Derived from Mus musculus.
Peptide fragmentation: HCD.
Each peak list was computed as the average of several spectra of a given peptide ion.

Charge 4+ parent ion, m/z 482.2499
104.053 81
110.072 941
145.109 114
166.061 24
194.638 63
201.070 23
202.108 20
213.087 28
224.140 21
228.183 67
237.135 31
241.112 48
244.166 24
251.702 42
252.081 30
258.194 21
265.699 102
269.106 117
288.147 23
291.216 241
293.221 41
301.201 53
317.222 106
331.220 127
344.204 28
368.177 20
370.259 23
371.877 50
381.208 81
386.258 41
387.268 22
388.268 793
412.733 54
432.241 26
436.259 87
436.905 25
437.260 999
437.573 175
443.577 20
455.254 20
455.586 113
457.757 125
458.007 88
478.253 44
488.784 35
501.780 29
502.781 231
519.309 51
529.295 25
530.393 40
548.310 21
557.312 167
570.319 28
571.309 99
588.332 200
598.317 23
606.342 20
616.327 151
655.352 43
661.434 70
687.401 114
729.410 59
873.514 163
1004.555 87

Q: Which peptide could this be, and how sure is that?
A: (itraq4)-LK(itraq4)MPDMHVS(ph)MPK(itraq4)
Certainty: 99%
Lower-ranked matches: none in contention

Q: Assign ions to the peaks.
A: immonium M (104.053), immonium H (110.072), whole tag (145.109), y2(2+) (194.638), internal PD (213.087), internal HV (237.135), internal MH-CO (241.112), b1 (258.194), b2(2+) (265.699), internal MH (269.106), y1 (291.216), b3(2+) (331.220), y5-H3PO4(2+) (344.204), internal MHV (368.177), y2-H2O (370.259), b7(3+) (381.208), y2 (388.268), y6-H3PO4(2+) (412.733), b5(2+) (437.260), parent-H3PO4(4+) (457.757), parent-H3PO4(4+)+i (458.007), y7-H3PO4(2+) (478.253), b6(2+) (502.781), y3 (519.309), b2 (530.393), b7(2+) (571.309), y4-H3PO4 (588.332), internal K(itraq4)MPD (616.327), b9-H3PO4(2+) (655.352), b3 (661.434), y5-H3PO4 (687.401), b5 (873.514), b6 (1004.555)

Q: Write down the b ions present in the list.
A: b1, b2, b3, b5, b6 and b7.

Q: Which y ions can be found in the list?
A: y1, y2 and y3.